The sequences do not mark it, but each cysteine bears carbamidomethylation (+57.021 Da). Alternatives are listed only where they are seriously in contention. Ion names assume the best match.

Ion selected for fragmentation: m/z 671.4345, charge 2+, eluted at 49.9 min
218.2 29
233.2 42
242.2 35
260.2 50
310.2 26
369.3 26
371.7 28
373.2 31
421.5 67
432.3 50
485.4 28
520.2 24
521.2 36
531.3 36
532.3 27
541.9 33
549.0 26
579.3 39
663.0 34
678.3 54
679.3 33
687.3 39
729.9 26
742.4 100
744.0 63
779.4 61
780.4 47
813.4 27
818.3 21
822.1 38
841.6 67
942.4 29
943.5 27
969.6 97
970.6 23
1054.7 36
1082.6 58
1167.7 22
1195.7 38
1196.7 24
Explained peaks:
242.2,a2 or y2-H2O
260.2,y2
369.3,b3
371.7,b6 2+
373.2,y3
421.5,b7 2+
485.4,b8 2+
541.9,b9 2+
579.3,b5
742.4,b6
813.4,a7
841.6,b7
969.6,b8
970.6,b8 iso1
1082.6,b9
1167.7,a10 or y10-H2O
1195.7,b10
1196.7,b10 iso1
Peptide candidates:
#1 RLVPLYVQLLK, high
Backbone bonds with an ion: 7 of 10
Protein match: 5-methyltetrahydropteroyltriglutamate--homocysteine methyltransferase (metE, P80877)
Protein's organism: Bacillus subtilis
Precursor neutral mass: 1340.854 Da
Order not shown by the fragments: R1-V3, P4-L5

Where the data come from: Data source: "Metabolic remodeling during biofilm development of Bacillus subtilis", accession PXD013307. The biological material was derived from Bacillus subtilis subsp. subtilis NCIB 3610 = ATCC 6051 = DSM 10. Sample details: strain: NCIB 3610; material: pellicle biofilm cells; time: 28 h. The proteins had been digested by trypsin. Peptides were fragmented with HCD. Fragment m/z values are accurate only to about 0.5.